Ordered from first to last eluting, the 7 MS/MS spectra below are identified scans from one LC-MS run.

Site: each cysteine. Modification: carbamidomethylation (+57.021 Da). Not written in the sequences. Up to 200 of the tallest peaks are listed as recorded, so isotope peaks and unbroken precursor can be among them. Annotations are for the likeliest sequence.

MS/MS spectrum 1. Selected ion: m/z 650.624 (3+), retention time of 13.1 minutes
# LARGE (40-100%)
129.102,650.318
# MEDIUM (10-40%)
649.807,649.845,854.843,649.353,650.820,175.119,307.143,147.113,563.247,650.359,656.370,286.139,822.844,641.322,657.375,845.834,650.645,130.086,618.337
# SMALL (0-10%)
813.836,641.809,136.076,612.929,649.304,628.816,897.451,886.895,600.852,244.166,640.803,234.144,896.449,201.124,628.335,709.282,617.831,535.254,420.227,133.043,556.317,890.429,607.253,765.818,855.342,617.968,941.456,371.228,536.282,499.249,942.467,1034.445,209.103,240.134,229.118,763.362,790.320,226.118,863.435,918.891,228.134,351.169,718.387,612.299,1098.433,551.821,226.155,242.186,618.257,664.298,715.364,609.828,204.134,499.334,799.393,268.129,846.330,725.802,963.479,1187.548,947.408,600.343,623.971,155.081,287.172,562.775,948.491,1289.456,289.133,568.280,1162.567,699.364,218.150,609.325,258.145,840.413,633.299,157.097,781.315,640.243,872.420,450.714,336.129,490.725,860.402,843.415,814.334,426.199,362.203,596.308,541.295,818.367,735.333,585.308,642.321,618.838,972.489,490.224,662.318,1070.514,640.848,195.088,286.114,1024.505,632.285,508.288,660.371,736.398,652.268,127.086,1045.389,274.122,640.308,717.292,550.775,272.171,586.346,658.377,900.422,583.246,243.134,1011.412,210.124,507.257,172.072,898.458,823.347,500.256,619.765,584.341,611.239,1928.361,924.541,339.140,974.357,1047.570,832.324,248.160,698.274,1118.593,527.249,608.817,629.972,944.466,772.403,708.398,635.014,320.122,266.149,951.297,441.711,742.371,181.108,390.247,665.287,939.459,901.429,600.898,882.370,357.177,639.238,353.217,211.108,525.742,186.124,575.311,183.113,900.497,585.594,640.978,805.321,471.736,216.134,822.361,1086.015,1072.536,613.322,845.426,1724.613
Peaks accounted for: 147.113 = y(1) +K; 307.143 = y(2) +C; 420.227 = y(3) +L; 535.254 = y(4) +D; 268.129 = y(4)++; 664.298 = y(5) +E; 735.333 = y(6) +A; 882.370 = y(7) +M[+15.9949]; 1011.412 = y(8) +E; 1098.433 = y(9) +S; 618.257 = y(10)++ +H; 725.802 = y(12)++ +TN; 790.320 = y(13)++ +E; 854.843 = y(14)++ +E; 918.891 = y(15)++ +K; 612.929 = y(15)+++; 242.186 = b(2) +IK; 371.228 = b(3) +E; 715.364 = b(6) +ETN; 939.459 = b(8) +HS; 765.818 = b(13)++; 822.361 = b(14)++ +L; 129.102 = y(1)-H2O; 130.086 = y(1)-NH3; 289.133 = y(2)-H2O; 818.367 = y(7)-CH4SO; 947.408 = y(8)-CH4SO; 1034.445 = y(9)-CH4SO; 717.292 = y(12)-NH3++; 781.315 = y(13)-H2O++; 822.844 = y(14)-CH4SO++; 845.834 = y(14)-H2O++; 886.895 = y(15)-CH4SO++; 353.217 = b(3)-H2O; 525.742 = b(9)-H2O++; 339.140 = int NHS; 133.043 = immonium C(cam); 823.347 = y(14)-CH4SO++ isotope; 846.330 = y(14)-H2O++ isotope; 855.342 = y(14)++ isotope
Assignment: IKEETNHSEM[+15.9949]AEDLCK - 99%
Mods: oxidation on M10; Measured neutral mass: 1948.850 Da; Stretches of unproven order: T5-N6

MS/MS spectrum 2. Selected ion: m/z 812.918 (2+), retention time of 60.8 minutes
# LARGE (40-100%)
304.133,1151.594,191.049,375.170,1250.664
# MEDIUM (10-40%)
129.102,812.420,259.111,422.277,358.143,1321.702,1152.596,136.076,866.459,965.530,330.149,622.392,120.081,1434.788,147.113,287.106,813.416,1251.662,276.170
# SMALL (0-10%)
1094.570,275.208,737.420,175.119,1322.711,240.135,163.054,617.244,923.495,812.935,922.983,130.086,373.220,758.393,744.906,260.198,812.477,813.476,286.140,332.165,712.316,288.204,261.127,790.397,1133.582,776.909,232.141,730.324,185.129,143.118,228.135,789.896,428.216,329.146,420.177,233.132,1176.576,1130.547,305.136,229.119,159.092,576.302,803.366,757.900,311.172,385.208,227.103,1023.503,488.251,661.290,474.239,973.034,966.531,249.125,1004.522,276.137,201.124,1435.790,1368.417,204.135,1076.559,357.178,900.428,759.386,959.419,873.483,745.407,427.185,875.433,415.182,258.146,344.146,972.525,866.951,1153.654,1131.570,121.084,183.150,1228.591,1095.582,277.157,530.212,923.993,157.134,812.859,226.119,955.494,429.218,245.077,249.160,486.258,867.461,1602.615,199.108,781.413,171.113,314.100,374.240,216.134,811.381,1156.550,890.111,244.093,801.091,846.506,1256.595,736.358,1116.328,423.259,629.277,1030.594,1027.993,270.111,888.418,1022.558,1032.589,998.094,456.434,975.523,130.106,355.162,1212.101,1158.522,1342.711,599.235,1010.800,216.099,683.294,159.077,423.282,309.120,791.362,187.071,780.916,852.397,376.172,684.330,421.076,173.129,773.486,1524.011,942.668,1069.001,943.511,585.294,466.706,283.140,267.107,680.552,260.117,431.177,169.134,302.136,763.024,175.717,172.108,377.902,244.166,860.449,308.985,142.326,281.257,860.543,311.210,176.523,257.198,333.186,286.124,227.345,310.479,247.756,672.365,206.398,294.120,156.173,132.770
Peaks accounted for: 147.113 = y(1) +K; 275.208 = y(2) +K; 422.277 = y(3) +F; 622.392 = y(5) +SI; 737.420 = y(6) +D; 866.459 = y(7) +E; 965.530 = y(8) +V; 1094.570 = y(9) +E; 1151.594 = y(10) +G; 576.302 = y(10)++; 1250.664 = y(11) +V; 1321.702 = y(12) +A; 1434.788 = y(13) +L; 191.049 = b(1) +[+43.0058]-M[+15.9949]; 304.133 = b(2) +L; 375.170 = b(3) +A; 474.239 = b(4) +V; 888.418 = b(8); 129.102 = y(1)-H2O; 130.086 = y(1)-NH3; 257.198 = y(2)-H2O; 1076.559 = y(9)-H2O; 1133.582 = y(10)-H2O; 240.135 = b(2)-CH4SO; 286.124 = b(2)-H2O; 311.172 = b(3)-CH4SO; 163.054 = a(1); 276.137 = a(2); 780.916 = prec-CH4SO++; 143.118 = int AV-CO; 157.134 = int LA-CO; 159.077 = int GE-CO; 171.113 = int AV; 173.129 = int SI-CO; 185.129 = int LA; 187.071 = int GE; 201.124 = int SI; 228.135 = int AVG; 229.119 = int EV; 245.077 = int ED; 276.170 = int FK; 286.140 = int VGE; 344.146 = int VED; 357.178 = int AVGE; 385.208 = int VGEV; 415.182 = int GEVE; 431.177 = int VEDS; 120.081 = immonium F; 121.084 = immonium F isotope; 130.106 = y(1)-H2O isotope; 305.136 = b(2) isotope; 376.172 = b(3) isotope; 423.282 = y(3) isotope; 781.413 = prec-CH4SO++ isotope; 867.461 = y(7) isotope; 966.531 = y(8) isotope; 1095.582 = y(9) isotope; 1152.596 = y(10) isotope; 1251.662 = y(11) isotope; 1322.711 = y(12) isotope; 1435.790 = y(13) isotope
Assignment: [+43.0058]-M[+15.9949]LAVGEVEDSIFKK - 99%
Mods: carbamylation on the N-terminus and oxidation on M1; Measured neutral mass: 1623.821 Da; Stretches of unproven order: S10-I11

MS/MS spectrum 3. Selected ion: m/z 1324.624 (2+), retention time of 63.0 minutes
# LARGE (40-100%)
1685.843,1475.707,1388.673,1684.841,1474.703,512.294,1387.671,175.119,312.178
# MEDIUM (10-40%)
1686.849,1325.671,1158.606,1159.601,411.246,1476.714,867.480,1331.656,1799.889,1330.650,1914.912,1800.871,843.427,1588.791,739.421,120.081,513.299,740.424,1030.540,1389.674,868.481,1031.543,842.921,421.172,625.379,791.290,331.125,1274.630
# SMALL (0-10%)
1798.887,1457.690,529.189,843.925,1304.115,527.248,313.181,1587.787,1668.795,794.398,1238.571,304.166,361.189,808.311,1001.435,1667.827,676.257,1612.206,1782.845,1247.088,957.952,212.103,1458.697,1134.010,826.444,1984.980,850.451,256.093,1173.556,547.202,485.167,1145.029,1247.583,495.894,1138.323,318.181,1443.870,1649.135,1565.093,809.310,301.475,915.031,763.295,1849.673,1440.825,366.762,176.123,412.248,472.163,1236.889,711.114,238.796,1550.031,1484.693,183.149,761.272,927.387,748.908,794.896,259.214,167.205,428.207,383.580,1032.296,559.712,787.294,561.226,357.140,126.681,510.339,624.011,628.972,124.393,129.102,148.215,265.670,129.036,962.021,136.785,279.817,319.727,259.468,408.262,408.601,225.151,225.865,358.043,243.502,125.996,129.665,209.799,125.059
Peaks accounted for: 175.119 = y(1) +R; 312.178 = y(2) +H; 411.246 = y(3) +V; 512.294 = y(4) +T; 625.379 = y(5) +I; 739.421 = y(6) +N; 867.480 = y(7) +Q; 1030.540 = y(8) +Y; 1158.606 = y(9) +Q; 1330.650 = y(11) +GD; 1387.671 = y(12) +G; 1474.703 = y(13) +S; 1587.787 = y(14) +L; 794.398 = y(14)++; 1684.841 = y(15) +P; 842.921 = y(15)++; 1798.887 = y(16) +N; 304.166 = b(2) +[+43.0058]-LF; 361.189 = b(3) +G; 850.451 = y(7)-NH3; 1457.690 = y(13)-NH3; 1667.827 = y(15)-NH3; 129.102 = a(1); 212.103 = int NP; 331.125 = int TDN; 421.172 = int FGTD; 527.248 = int PLSGGD; 120.081 = immonium F; 176.123 = y(1) isotope; 313.181 = y(2) isotope; 412.248 = y(3) isotope; 513.299 = y(4) isotope; 740.424 = y(6) isotope; 794.896 = y(14)++ isotope; 843.427 = y(15)++ isotope; 843.925 = y(15)++ 2nd isotope; 868.481 = y(7) isotope; 1031.543 = y(8) isotope; 1159.601 = y(9) isotope; 1331.656 = y(11) isotope; 1388.673 = y(12) isotope; 1389.674 = y(12) 2nd isotope; 1458.697 = y(13)-NH3 isotope; 1475.707 = y(13) isotope; 1476.714 = y(13) 2nd isotope; 1685.843 = y(15) isotope; 1686.849 = y(15) 2nd isotope
Assignment: [+43.0058]-LFGTDGTDNPLSGGDQYQNITVHR - 99%
Mods: carbamylation on the N-terminus; Measured neutral mass: 2647.233 Da; Stretches of unproven order: L1-F2, T4-D8, G14-D15

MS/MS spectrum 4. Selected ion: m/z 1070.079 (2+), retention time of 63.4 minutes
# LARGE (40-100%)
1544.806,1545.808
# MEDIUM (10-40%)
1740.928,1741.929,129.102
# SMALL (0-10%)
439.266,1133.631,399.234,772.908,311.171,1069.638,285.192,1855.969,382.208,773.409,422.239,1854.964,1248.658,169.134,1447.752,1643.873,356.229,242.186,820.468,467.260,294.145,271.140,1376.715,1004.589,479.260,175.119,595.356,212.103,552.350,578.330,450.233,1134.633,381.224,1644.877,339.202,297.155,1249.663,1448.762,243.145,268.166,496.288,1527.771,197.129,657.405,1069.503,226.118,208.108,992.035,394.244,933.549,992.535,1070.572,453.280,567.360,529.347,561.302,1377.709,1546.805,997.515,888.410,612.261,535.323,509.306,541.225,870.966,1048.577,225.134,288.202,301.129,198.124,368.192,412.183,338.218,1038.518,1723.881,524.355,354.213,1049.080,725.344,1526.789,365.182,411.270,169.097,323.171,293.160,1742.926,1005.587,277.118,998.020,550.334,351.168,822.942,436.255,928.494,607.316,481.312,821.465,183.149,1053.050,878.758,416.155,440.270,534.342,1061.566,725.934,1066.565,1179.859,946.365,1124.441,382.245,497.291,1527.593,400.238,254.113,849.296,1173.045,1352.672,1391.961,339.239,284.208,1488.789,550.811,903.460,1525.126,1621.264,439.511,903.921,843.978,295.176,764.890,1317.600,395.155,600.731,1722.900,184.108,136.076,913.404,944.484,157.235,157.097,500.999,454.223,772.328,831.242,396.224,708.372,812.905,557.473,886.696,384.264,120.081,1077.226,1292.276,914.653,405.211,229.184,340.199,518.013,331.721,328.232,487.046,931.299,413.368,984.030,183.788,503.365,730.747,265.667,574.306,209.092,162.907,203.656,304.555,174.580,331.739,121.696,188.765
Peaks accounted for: 175.119 = y(1) +R; 288.202 = y(2) +L; 529.347 = y(4) +QL; 657.405 = y(5) +Q; 820.468 = y(6) +Y; 933.549 = y(7) +L; 1004.589 = y(8) +A; 1133.631 = y(9) +E; 1248.658 = y(10) +D; 1376.715 = y(11) +Q; 1447.752 = y(12) +A; 1544.806 = y(13) +P; 772.908 = y(13)++; 1643.873 = y(14) +V; 1740.928 = y(15) +P; 870.966 = y(15)++; 1854.964 = y(16) +N; 992.035 = y(17)++ +K; 157.097 = b(1) +[+43.0058]-I; 285.192 = b(2) +K; 399.234 = b(3) +N; 496.288 = b(4) +P; 595.356 = b(5) +V; 384.264 = y(3)-NH3; 1526.789 = y(13)-H2O; 1527.771 = y(13)-NH3; 268.166 = b(2)-NH3; 381.224 = b(3)-H2O; 382.208 = b(3)-NH3; 479.260 = b(4)-NH3; 578.330 = b(5)-NH3; 129.102 = a(1); 567.360 = a(5); 1061.566 = prec-NH3++; 169.097 = int PA; 169.134 = int PV-CO; 184.108 = int NP-CO; 197.129 = int PV; 212.103 = int NP; 243.145 = int KN; 297.155 = int PAQ; 311.171 = int NPV; 340.199 = int KNP; 396.224 = int VPAQ; 405.211 = int LYQ; 412.183 = int PAQD; 439.266 = int KNPV; 541.225 = int PAQDE; 612.261 = int PAQDEA; 136.076 = immonium Y; 400.238 = b(3) isotope; 440.270 = int KNPV isotope; 497.291 = b(4) isotope; 773.409 = y(13)++ isotope; 821.465 = y(6) isotope; 992.535 = y(17)++ isotope; 1005.587 = y(8) isotope; 1134.633 = y(9) isotope; 1249.663 = y(10) isotope; 1377.709 = y(11) isotope; 1448.762 = y(12) isotope; 1545.808 = y(13) isotope; 1546.805 = y(13) 2nd isotope; 1644.877 = y(14) isotope; 1741.929 = y(15) isotope; 1742.926 = y(15) 2nd isotope; 1855.969 = y(16) isotope
Assignment: [+43.0058]-IKNPVPAQDEALYQQLLR - 99%
Mods: carbamylation on the N-terminus; Measured neutral mass: 2138.143 Da; Stretches of unproven order: Q15-L16

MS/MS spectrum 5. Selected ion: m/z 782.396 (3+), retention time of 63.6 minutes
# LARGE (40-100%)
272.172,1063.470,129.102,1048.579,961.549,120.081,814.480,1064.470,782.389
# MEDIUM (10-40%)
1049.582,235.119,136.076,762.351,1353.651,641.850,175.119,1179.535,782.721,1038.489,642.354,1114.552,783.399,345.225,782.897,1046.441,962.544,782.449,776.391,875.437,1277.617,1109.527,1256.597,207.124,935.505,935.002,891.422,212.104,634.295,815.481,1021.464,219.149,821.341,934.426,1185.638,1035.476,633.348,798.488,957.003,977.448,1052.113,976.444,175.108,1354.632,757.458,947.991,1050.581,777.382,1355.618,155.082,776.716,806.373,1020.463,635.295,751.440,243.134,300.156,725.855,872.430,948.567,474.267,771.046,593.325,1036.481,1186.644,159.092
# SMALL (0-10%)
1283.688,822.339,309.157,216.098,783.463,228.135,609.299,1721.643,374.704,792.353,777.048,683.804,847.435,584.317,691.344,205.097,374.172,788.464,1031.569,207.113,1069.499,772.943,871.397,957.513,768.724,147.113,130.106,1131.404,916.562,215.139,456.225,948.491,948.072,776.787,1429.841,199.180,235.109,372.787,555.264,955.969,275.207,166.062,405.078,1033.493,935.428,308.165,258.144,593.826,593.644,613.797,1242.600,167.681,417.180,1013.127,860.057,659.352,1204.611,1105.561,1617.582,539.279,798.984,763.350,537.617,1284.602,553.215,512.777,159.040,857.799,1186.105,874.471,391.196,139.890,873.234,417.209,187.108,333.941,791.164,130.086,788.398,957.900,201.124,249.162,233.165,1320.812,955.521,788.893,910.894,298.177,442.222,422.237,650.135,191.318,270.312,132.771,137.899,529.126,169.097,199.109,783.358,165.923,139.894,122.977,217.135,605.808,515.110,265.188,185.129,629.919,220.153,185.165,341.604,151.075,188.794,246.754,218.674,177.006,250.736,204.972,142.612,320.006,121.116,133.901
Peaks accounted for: 175.119 = y(1) +R; 345.225 = y(3) +GI; 474.267 = y(4) +E; 757.458 = y(7) +GLL; 814.480 = y(8) +G; 961.549 = y(9) +F; 1048.579 = y(10) +S; 1185.638 = y(11) +H; 593.325 = y(11)++; 641.850 = y(12)++ +P; 159.040 = b(1) +[+43.0058]-D; 821.341 = b(6); 934.426 = b(7) +L; 1063.470 = b(8) +E; 584.317 = y(11)-H2O++; 1046.441 = b(8)-NH3; 683.804 = b(11)-H2O++; 871.397 = b(15)-NH3++; 1035.476 = a(8); 776.391 = prec-H2O+++; 776.716 = prec-NH3+++; 782.389 = prec+++; 228.135 = int GGL; 300.156 = int LEG; 120.081 = immonium F; 136.076 = immonium Y; 593.826 = y(11)++ isotope; 642.354 = y(12)++ isotope; 777.048 = prec-NH3+++ isotope; 777.382 = prec-NH3+++ 2nd isotope; 782.721 = prec+++ isotope; 815.481 = y(8) isotope; 822.339 = b(6) isotope; 935.428 = b(7) isotope; 1036.481 = a(8) isotope; 1049.582 = y(10) isotope; 1050.581 = y(10) 2nd isotope; 1064.470 = b(8) isotope; 1186.644 = y(11) isotope
Assignment: [+43.0058]-DVYERDLEPHSFGGLLEGIR - 90%
Mods: carbamylation on the N-terminus; Measured neutral mass: 2344.166 Da; Stretches of unproven order: V2-D6, G14-L16, G18-I19

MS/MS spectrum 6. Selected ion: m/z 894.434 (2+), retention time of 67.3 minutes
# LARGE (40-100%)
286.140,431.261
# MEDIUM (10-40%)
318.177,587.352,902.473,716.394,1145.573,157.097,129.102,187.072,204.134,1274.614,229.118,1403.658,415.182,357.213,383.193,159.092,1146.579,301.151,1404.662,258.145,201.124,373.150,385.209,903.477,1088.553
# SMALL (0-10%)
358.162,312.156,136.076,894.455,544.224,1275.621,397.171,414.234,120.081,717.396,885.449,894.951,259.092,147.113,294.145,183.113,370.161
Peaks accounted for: 147.113 = y(1) +K; 204.134 = y(2) +G; 318.177 = y(3) +N; 431.261 = y(4) +L; 587.352 = y(6) +GV; 716.394 = y(7) +E; 902.473 = y(8) +W; 1088.553 = y(9) +W; 1145.573 = y(10) +G; 1274.614 = y(11) +E; 1403.658 = y(12) +E; 157.097 = b(2) +VG; 286.140 = b(3) +E; 385.209 = b(4) +V; 301.151 = y(3)-NH3; 414.234 = y(4)-NH3; 885.449 = y(8)-NH3; 129.102 = a(2); 258.145 = a(3); 357.213 = a(4); 187.072 = int GE; 201.124 = int EV-CO; 229.118 = int EV; 259.092 = int EE; 358.162 = int EVE; 373.150 = int EGW; 415.182 = int GEVE; 159.092 = immonium W; 717.396 = y(7) isotope; 903.477 = y(8) isotope; 1146.579 = y(10) isotope; 1275.621 = y(11) isotope; 1404.662 = y(12) isotope
Assignment: VGEVEEGWWEGVLNGK - 99%
Mods: none; Measured neutral mass: 1786.853 Da; Stretches of unproven order: V1-G2, G11-V12

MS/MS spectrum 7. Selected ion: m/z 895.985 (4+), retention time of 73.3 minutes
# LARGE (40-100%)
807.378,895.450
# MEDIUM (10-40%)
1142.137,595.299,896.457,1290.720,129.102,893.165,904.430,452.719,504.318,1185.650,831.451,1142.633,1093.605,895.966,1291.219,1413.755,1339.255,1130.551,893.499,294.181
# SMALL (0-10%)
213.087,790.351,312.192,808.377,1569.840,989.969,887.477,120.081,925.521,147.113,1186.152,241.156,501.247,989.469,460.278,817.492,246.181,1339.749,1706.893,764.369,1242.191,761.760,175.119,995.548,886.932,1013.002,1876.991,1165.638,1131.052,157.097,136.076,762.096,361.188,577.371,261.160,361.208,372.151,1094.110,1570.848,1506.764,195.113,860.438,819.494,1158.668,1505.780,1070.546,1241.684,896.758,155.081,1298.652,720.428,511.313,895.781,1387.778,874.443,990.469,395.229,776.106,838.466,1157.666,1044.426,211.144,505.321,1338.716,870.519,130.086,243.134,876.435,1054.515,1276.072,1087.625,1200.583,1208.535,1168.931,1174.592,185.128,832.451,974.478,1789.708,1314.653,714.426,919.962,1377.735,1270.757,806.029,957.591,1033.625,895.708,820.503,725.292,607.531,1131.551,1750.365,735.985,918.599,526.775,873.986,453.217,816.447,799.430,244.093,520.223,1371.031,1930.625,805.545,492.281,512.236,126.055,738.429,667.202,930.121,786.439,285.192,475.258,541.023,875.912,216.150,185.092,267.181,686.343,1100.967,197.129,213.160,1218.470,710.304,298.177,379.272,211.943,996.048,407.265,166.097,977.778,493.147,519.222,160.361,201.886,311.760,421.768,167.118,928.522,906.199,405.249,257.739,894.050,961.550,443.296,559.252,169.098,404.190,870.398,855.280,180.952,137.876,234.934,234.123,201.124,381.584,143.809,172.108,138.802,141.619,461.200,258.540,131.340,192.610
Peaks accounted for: 147.113 = y(1) +K; 294.181 = y(2) +F; 407.265 = y(3) +L; 504.318 = y(4) +P; 817.492 = y(7) +GQK; 1165.638 = y(10) +GYQ; 1413.755 = y(12) +TF; 1569.840 = y(14) +GV; 1706.893 = y(15) +H; 1876.991 = y(17) +GL; 995.548 = y(18)++ +L; 1093.605 = y(20)++ +PV; 1142.137 = y(21)++ +P; 761.760 = y(21)+++; 1185.650 = y(22)++ +S; 1290.720 = y(24)++ +PL; 1339.255 = y(25)++ +P; 893.165 = y(25)+++; 1387.778 = y(26)++ +P; 925.521 = y(26)+++; 595.299 = b(4); 807.378 = b(6) +PD; 404.190 = b(6)++; 904.430 = b(7) +P; 452.719 = b(7)++; 501.247 = b(8)++ +P; 1298.652 = b(11) +PLS; 129.102 = y(1)-H2O; 130.086 = y(1)-NH3; 928.522 = y(8)-NH3; 790.351 = b(6)-NH3; 876.435 = a(7); 157.097 = int GV; 167.118 = int PP-CO; 185.092 = int SP; 195.113 = int PP; 197.129 = int PV; 201.124 = int LS; 211.144 = int PL; 213.087 = int PD; 213.160 = int VL; 261.160 = int LF; 298.177 = int PLS; 395.229 = int PPLS; 405.249 = int PPPL; 461.200 = int TFPD; 492.281 = int PPPLS; 577.371 = int PPVLGL; 120.081 = immonium F; 136.076 = immonium Y; 453.217 = b(7)++ isotope; 505.321 = y(4) isotope; 762.096 = y(21)+++ isotope; 808.377 = b(6) isotope; 893.499 = y(25)+++ isotope; 996.048 = y(18)++ isotope; 1094.110 = y(20)++ isotope; 1142.633 = y(21)++ isotope; 1186.152 = y(22)++ isotope; 1291.219 = y(24)++ isotope; 1339.749 = y(25)++ isotope; 1570.848 = y(14) isotope
Assignment: [+43.0058]-RFTFPDPPPLSPPVLGLHGVTFGYQGQKPLFK - 99%
Mods: carbamylation on the N-terminus; Measured neutral mass: 3579.911 Da; Stretches of unproven order: R1-F4, P5-D6, P9-L10, P13-V14, G16-L17, G19-V20, T21-F22, G23-Q25, G26-K28

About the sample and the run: The sample originates from Homo sapiens. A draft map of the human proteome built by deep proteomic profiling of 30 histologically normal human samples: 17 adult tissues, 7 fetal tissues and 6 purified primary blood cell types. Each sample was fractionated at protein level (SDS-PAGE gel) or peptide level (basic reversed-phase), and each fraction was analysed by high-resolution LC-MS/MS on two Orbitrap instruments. Conditions of this sample: clinical group: histologically normal; time: adult; material: natural killer cells; extract: basic reversed-phase peptide fractionation; method: basic reversed-phase fractionation, LTQ Orbitrap Elite; fraction: 02. Fragmentation by HCD.